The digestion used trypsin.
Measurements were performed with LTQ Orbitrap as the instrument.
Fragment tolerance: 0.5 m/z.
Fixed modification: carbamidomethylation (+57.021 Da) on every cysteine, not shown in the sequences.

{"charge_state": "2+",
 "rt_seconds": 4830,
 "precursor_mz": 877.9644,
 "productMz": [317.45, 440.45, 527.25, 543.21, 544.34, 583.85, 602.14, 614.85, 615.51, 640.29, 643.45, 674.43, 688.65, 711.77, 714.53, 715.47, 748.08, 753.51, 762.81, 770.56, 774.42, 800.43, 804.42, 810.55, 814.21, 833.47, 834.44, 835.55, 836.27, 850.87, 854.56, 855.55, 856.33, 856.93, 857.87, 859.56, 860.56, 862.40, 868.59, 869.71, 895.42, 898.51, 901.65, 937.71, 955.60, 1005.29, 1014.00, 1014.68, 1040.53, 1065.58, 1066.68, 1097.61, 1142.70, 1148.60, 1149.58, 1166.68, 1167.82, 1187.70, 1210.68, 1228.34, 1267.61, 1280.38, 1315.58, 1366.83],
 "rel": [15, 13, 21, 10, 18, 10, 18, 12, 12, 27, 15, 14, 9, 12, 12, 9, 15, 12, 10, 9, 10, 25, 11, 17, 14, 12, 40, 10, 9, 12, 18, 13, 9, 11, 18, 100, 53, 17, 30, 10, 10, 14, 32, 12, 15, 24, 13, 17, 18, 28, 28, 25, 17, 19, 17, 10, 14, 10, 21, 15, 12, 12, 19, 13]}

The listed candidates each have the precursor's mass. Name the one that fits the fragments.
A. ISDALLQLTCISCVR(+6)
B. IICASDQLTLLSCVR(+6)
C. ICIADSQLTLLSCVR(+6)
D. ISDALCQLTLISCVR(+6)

Answer: A
b and y ions matched: 11 for A, 9 for B, 8 for C and 8 for D.

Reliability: 99%
Ion assignments: 440.45 (y3), 527.25 (y4), 640.29 (y5), 800.43 (y6), 901.65 (y7), 1014.68 (y8), 1142.70 (y9), 854.56 (b8), 955.60 (b9), 1315.58 (b12), 1097.61 (b10-H2O), 1210.68 (b11-H2O)